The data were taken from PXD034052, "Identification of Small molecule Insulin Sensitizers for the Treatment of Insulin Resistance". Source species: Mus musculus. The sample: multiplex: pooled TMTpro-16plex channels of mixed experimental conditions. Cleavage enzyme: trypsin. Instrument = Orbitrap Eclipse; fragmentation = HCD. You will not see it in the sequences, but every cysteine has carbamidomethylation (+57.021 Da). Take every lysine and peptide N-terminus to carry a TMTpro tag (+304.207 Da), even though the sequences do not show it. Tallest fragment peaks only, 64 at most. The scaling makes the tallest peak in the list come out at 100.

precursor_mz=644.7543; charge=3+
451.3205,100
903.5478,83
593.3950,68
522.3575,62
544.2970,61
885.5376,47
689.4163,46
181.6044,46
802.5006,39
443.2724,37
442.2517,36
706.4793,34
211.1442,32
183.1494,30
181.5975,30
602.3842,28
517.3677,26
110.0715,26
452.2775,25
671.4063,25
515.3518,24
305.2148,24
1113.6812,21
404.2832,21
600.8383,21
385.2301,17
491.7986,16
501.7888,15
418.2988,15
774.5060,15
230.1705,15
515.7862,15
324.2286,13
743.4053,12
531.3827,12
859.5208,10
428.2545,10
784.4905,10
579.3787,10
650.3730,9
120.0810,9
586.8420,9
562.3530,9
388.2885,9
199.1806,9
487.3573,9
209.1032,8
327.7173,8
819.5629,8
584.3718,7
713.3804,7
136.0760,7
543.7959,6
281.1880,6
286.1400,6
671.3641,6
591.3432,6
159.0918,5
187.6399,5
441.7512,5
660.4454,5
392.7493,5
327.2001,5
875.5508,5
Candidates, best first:
1. PLSSLTPLILAAK, probability 0.70
2. PLSSLTPLIIAAK, probability 0.30
Annotated peaks (top candidate): int. PL-CO = 183.1494; int. PL = 211.1442; cleaved tag = 305.2148; int. PLI = 324.2286; y1 = 451.3205; a2 = 487.3573; b2 = 515.3518; y2 = 522.3575; b3-H2O = 584.3718; y3 = 593.3950; b3 = 602.3842; b4-H2O = 671.4063; b4 = 689.4163; y4 = 706.4793; a5 = 774.5060; b5-H2O = 784.4905; b5 = 802.5006; y5 = 819.5629; a6 = 875.5508; b6-H2O = 885.5376; b6 = 903.5478; b8 = 1113.6812